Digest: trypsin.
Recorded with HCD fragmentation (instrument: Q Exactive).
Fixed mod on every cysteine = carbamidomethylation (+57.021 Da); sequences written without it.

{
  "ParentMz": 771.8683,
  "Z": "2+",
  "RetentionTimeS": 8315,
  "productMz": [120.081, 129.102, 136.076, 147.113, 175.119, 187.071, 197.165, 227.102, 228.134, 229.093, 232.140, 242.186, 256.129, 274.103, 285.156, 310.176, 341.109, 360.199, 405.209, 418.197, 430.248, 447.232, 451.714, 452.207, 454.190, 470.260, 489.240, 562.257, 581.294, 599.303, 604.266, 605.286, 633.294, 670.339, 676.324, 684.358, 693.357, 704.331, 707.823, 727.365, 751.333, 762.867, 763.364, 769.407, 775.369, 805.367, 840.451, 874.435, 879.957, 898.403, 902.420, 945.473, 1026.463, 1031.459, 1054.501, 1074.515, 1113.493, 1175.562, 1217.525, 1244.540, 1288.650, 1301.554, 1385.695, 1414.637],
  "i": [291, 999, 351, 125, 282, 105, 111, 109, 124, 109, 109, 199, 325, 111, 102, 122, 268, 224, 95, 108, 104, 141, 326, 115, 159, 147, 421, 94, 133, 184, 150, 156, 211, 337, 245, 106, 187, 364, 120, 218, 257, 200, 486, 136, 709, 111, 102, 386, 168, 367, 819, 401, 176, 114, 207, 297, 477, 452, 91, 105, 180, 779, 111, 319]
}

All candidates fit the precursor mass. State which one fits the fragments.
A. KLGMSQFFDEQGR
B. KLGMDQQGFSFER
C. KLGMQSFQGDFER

Result: A, KLGMSQFFDEQGR. Matched fragment ions of the b and y series: 16 for A, 8 for B and 11 for C.

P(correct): 99%
Annotated peaks: y11 1301.554 | prec-NH3++ 763.364 | y9 1113.493 | y4 489.240 | y7 898.403 | y12 1414.637 | imm F 120.081 | y1 175.119 | y6 751.333 | y3 360.199 | b9 1054.501 | prec-H2O++ 762.867 | b2 242.186 | y8 1026.463 | y5 604.266 | y12++ 707.823 | y2 232.140 | y10 1244.540 | b4 430.248